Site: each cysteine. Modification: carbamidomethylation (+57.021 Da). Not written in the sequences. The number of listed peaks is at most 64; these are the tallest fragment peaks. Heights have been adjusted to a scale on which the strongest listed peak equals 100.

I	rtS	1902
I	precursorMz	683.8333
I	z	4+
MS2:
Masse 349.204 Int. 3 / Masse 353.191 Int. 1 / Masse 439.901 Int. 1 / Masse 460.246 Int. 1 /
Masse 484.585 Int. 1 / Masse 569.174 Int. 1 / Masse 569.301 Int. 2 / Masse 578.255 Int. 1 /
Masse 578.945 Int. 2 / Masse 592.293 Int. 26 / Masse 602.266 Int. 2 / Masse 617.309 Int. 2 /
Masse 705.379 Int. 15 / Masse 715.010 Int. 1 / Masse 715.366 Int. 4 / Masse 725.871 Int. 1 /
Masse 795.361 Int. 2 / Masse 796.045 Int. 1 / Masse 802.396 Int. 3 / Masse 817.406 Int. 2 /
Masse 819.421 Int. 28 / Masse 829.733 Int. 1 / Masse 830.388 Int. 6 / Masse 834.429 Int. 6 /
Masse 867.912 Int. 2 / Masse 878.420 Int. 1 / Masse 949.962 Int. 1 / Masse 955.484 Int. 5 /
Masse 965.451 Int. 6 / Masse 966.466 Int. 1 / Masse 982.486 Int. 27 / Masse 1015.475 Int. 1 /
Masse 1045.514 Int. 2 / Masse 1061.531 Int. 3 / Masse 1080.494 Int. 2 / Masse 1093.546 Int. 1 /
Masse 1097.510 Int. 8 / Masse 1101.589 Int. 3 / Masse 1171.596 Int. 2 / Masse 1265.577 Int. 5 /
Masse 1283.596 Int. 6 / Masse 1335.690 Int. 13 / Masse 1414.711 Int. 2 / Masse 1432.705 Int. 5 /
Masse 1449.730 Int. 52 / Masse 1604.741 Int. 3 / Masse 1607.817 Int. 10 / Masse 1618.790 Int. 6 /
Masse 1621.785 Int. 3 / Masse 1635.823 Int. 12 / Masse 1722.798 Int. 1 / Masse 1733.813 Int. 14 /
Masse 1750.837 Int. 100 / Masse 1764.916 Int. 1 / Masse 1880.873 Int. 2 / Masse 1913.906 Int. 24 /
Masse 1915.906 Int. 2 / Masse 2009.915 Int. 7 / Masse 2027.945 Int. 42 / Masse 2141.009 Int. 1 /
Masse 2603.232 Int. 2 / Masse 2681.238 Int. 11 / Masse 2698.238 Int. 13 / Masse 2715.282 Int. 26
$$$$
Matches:
* KNYYHKPVASFNWDYNINETTK (90%)
Monoisotopic mass: 2731.3031 Da
Precursor error: +0.4 ppm
Intensity explained: 80%
Bonds covered: 10 of 21
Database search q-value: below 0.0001
Source protein: TonB-dependent Receptor Plug Domain (SAMN05444388_10978, A0A1M5S0F2)
Location: 362-383
Order taken from the database: K1-K6, P7-A9, S10-F11, N18-E19, T20-K22
Peak assignments:
  1750.837 b(14)
  1449.730 b(12)
  2027.945 b(16)
  819.421 y(7)
  982.486 y(8)
  592.293 y(5)
  1913.906 b(15)
  705.379 y(6)
  1733.813 b(14)-NH3
  1335.690 b(11)
  1635.823 b(13)
  1607.817 a(13)
  1097.510 y(9)
  2009.915 b(16)-H2O
  1283.596 y(10)
  834.429 b(6)
  965.451 y(8)-NH3
  1618.790 b(13)-NH3
  1265.577 y(10)-H2O
  1432.705 b(12)-NH3
  349.204 y(3)
  802.396 y(7)-NH3
  1101.589 b(9)
  817.406 b(6)-NH3
  1171.596 b(10)-NH3
  1080.494 y(9)-NH3
  1880.873 y(16)-H2O
  949.962 y(16)++
  353.191 y(6)++
  460.246 y(4)-H2O
  2141.009 b(17)

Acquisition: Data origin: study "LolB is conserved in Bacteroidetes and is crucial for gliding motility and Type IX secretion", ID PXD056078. Sample from Flavobacterium johnsoniae. Outer membrane fractions of Flavobacterium johnsoniae wild type and lolA1 or lolB1 deletion strains grown in rich CYE medium were compared by label-free proteomics. The aim was to see which outer membrane proteins and lipoproteins, especially gliding and Type IX secretion components, depend on LolA1 and LolB1. Digestion of the proteins employed trypsin. The peptides were measured on timsTOF Pro.